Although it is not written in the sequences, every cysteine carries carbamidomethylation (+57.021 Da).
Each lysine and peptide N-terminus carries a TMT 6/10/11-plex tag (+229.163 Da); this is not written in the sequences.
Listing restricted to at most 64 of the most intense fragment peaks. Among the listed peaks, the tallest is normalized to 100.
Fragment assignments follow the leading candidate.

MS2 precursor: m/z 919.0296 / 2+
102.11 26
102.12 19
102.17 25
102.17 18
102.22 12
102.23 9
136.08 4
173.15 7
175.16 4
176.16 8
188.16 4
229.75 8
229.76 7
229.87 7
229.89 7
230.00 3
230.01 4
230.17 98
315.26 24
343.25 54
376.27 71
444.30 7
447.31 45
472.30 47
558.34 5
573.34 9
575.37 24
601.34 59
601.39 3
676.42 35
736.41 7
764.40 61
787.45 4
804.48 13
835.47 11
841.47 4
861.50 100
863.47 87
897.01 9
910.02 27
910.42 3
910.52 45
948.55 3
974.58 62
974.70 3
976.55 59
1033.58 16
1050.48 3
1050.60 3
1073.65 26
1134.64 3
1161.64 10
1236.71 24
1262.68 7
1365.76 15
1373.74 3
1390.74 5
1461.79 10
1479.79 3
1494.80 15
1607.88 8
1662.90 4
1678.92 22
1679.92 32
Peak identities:
| m/z | ion |
|---|---|
| 136.08 | immonium Y |
| 230.17 | whole tag |
| 315.26 | a1 |
| 343.25 | b1 |
| 376.27 | y1 |
| 444.30 | a2 |
| 447.31 | y2 |
| 472.30 | b2 |
| 558.34 | y3-NH3 |
| 573.34 | a3 |
| 575.37 | y3 |
| 601.34 | b3 |
| 676.42 | y4 |
| 736.41 | a4 |
| 764.40 | b4 |
| 787.45 | y5-NH3 |
| 804.48 | y5 |
| 835.47 | a5 |
| 861.50 | y6 |
| 863.47 | b5 |
| 910.02 | precursor-H2O^2 |
| 910.52 | precursor-NH3^2 |
| 948.55 | a6 |
| 974.58 | y7 |
| 976.55 | b6 |
| 1033.58 | b7 |
| 1073.65 | y8 |
| 1161.64 | b8 |
| 1236.71 | y9 |
| 1262.68 | b9 |
| 1365.76 | y10 |
| 1390.74 | b10 |
| 1461.79 | b11 |
| 1494.80 | y11 |
Top candidate: LEEYVIGQTQAK
Match confidence: high, 99%
Modified residues: only the fixed ones
Formula: C77[13C]8H139N17[15N]2O25
Calculated mass: 1836.0399 Da
Error: +2.6 ppm
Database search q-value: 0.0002
Observed mass: 1836.045 Da

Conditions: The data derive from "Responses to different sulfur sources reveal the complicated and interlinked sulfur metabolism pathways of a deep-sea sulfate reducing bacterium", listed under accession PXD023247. The sample was sourced from Oceanidesulfovibrio marinus. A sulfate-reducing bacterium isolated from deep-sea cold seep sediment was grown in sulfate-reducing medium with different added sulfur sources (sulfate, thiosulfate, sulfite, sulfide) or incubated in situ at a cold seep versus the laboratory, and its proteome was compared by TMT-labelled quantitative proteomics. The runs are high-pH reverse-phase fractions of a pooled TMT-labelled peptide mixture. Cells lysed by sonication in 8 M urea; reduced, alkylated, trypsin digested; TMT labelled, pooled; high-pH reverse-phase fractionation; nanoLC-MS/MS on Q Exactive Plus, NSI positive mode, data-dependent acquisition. Recorded for this sample: run type: fraction series; strain: CS1; material: cells. The protease used was trypsin. The measurements used Q Exactive Plus as the mass spectrometer and HCD for fragmentation.